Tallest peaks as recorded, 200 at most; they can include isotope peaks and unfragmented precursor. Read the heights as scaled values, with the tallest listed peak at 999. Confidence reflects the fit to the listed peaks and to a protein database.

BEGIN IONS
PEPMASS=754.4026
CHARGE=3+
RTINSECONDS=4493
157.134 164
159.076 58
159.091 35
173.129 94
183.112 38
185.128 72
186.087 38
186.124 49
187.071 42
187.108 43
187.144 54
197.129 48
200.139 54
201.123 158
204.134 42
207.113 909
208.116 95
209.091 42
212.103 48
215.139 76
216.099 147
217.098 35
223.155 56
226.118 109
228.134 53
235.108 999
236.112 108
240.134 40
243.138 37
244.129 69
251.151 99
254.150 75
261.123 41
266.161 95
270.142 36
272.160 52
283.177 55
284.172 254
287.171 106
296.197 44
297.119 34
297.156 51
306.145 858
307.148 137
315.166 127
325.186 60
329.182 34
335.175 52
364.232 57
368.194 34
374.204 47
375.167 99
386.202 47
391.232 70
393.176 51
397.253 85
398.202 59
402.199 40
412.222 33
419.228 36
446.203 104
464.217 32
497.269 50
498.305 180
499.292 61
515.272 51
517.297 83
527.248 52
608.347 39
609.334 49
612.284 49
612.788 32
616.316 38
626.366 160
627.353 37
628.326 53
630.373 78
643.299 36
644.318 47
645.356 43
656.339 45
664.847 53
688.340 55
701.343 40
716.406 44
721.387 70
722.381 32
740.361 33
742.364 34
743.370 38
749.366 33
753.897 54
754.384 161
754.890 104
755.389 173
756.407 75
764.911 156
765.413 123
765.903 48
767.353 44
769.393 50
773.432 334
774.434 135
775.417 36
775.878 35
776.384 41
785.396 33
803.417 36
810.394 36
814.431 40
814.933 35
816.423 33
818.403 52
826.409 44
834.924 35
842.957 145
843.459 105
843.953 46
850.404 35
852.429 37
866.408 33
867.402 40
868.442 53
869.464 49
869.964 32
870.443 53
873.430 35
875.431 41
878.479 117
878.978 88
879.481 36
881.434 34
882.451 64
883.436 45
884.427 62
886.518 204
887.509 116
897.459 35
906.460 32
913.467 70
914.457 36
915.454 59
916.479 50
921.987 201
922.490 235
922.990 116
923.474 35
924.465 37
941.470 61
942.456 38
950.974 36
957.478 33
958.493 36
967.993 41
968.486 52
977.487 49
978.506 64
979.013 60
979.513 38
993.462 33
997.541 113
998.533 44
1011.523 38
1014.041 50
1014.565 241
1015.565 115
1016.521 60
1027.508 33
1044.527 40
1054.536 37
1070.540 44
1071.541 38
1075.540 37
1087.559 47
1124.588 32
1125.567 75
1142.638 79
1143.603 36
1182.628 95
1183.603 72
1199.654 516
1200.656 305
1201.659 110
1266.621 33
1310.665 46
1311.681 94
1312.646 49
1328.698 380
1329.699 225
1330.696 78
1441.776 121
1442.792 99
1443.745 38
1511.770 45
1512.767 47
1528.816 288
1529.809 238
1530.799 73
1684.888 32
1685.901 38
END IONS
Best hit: AYAISAGVSLEGQQLFQTIHK (99%)
Modified residues: none | Molecular formula: C102H161N27O31 | Calculated monoisotopic mass: 2260.1852 Da | Precursor mass error: +0.3 ppm | Matched intensity: 67% | Backbone bonds with an ion: 18 of 20 | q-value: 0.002 | Protein: Protein LSM12 (Lsm12, Q9D0R8) | Organism: Mus musculus | Specificity: one end was not made by the enzyme | Order taken from the database: A1-Y2, H20-K21
Fragment ions: AI-CO internal (157.134), SA internal (159.076), IS-CO internal (173.129), IS-H2O internal (183.112), AI internal (185.128), GQ internal (186.087), EG internal (187.071), VS internal (187.108), TI-CO internal (187.144), TI-H2O internal (197.129), IS internal (201.123), a2 (207.113), a2 isotope (208.116), TI internal (215.139), SAG internal (216.099), b2-H2O (217.098), IH-CO internal (223.155), GVS-H2O internal (226.118), AGV internal (228.134), b2 (235.108), b2 isotope (236.112), GVS internal (244.129), IH internal (251.151), AIS-H2O internal (254.150), y2-H2O (266.161), AIS internal (272.160), y2 (284.172), b3 (306.145), b3 isotope (307.148), SAGV internal (315.166), ISAG internal (329.182), a4 (391.232), y3 (397.253), b4 (419.228), y4 (498.305), y5-H2O (608.347), y5-NH3 (609.334), b7-H2O (616.316), y5 (626.366), y11-NH3^2 (656.339), y11^2 (664.847), y12^2 (721.387), y6-NH3 (756.407), y13^2 (764.911), y13^2 isotope (765.413), y6 (773.432), y6 isotope (774.434), y14^2 (814.431), y14^2 isotope (814.933), y15^2 (842.957), y15^2 isotope (843.459), y16-H2O^2 (869.464), y16-H2O^2 isotope (869.964), y16^2 (878.479), y16^2 isotope (878.978), y16^2 2nd isotope (879.481), y7 (886.518), y17-NH3^2 (913.467), y17^2 (921.987), y17^2 isotope (922.490), y17^2 2nd isotope (922.990), y8-NH3 (997.541), y19^2 (1014.041), y8 (1014.565), y8 isotope (1015.565), b11-H2O (1044.527), y9 (1142.638), y10-NH3 (1182.628), y10 (1199.654), y10 isotope (1200.656), y10 2nd isotope (1201.659), y11-H2O (1310.665), y11-NH3 (1311.681), y11 (1328.698), y11 isotope (1329.699), y11 2nd isotope (1330.696), y12 (1441.776), y13-NH3 (1511.770), y13-NH3 isotope (1512.767), y13 (1528.816), y13 isotope (1529.809), y13 2nd isotope (1530.799), y15 (1684.888), y15 isotope (1685.901)

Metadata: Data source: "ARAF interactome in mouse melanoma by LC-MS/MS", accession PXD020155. The sample material stems from Mus musculus. Sample conditions: strain: NRAS-mutated mouse melanoma cells; material: cultured melanoma cells; medium: HAM F-12 with 10% fetal bovine serum; extract: anti-ARAF immunoprecipitation, on-bead tryptic digest. Peptides were generated by digestion with trypsin. The spectra come from Q Exactive HF-X, and fragmentation was by HCD.